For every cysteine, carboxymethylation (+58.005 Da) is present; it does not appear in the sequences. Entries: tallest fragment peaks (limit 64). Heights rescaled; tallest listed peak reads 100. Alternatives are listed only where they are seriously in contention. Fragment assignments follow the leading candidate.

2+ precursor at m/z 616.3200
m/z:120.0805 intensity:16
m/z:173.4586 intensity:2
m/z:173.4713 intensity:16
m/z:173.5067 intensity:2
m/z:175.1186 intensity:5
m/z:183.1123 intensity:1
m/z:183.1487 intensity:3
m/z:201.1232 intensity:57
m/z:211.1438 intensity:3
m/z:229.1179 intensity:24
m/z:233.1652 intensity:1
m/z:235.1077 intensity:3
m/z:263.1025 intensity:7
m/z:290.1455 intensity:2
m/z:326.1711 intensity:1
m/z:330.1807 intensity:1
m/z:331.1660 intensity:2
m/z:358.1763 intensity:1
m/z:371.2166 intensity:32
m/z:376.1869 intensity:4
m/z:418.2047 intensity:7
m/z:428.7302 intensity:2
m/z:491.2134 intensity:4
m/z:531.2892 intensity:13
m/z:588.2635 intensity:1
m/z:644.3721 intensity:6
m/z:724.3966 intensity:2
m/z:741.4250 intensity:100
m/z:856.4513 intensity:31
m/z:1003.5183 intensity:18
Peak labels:
175.1186  y1 +R
290.1455  y2 +D
418.2047  y3 +Q
531.2892  y4 +I
644.3721  y5 +I
741.4250  y6 +P
371.2166  y6(2+)
856.4513  y7 +D
428.7302  y7(2+)
1003.5183  y8 +F
229.1179  b2 +DL
376.1869  b3 +F
491.2134  b4 +D
588.2635  b5 +P
724.3966  y6-NH3
358.1763  b3-H2O
201.1232  a2
183.1487  internal-PI-CO
211.1438  internal-PI
235.1077  internal-FD-CO
263.1025  internal-FD
326.1711  internal-DPI
120.0805  immonium F
Suggested sequence: DLFDPIIQDR, 0.99
Elemental formula: C55H86N14O18 | Theoretical neutral mass: 1230.6245 Da | Backbone bonds with an ion: 8 of 9 | Protein: Creatine kinase M-type (CKM, Q5XLD3) | Position in protein: 87-96 | Protein's organism: Sus scrofa | Residues whose order the peaks leave open: D1-L2

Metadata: Source organism: Sus scrofa. Digestion enzyme: trypsin. These spectra were measured on Orbitrap Fusion.